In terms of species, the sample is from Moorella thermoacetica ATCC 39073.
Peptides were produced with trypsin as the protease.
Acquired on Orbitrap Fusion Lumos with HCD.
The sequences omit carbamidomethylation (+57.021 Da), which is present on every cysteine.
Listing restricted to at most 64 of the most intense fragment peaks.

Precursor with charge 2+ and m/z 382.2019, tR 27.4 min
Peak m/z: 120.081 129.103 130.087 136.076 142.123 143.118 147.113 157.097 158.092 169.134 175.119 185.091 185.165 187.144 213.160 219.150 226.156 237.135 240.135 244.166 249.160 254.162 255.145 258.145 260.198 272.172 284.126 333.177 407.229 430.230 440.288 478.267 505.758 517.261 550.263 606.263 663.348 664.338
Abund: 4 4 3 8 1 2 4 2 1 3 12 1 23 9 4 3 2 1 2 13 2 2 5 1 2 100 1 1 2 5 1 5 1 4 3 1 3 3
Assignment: VFSPGEK [0.90]
Modifications: none
Precursor mass error: -2.6 ppm
Bonds covered: 5 of 6
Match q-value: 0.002
Precursor neutral mass: 762.389 Da
Residues whose order the peaks leave open: G5-E6
Matched peaks: 147.11 (y1); 333.18 (y3); 430.23 (y4); 517.26 (y5); 664.34 (y6); 129.10 (y1-H2O); 130.09 (y1-NH3); 258.15 (y2-H2O); 219.15 (a2); 120.08 (Imm-F)